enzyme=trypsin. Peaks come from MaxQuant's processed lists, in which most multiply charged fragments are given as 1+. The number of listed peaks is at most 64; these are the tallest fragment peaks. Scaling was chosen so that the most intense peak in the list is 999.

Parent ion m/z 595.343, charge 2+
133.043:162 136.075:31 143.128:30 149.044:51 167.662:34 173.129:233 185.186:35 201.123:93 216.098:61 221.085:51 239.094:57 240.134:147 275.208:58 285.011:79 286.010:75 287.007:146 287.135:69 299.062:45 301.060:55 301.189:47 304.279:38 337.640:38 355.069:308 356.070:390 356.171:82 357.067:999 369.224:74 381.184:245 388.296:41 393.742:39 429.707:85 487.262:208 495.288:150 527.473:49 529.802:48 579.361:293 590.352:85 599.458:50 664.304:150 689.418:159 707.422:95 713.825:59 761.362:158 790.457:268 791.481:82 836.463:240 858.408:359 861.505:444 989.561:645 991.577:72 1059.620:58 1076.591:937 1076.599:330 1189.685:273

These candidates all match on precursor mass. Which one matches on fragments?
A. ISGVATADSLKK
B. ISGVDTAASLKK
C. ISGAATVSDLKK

ISGAATVSDLKK (C).

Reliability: near certain
Peak assignments:
a2+: 173.129
b2+: 201.123
int SGA: 216.098
b3-H2O+: 240.134
y2+: 275.208
int SGAA: 287.135
y3+: 388.296
y10++: 495.288
y11-H2O++: 529.802
y5+: 590.352
y6+: 689.418
y7+: 790.457
y8+: 861.505
y10+: 989.561
y11+: 1076.591
precursor+: 1189.685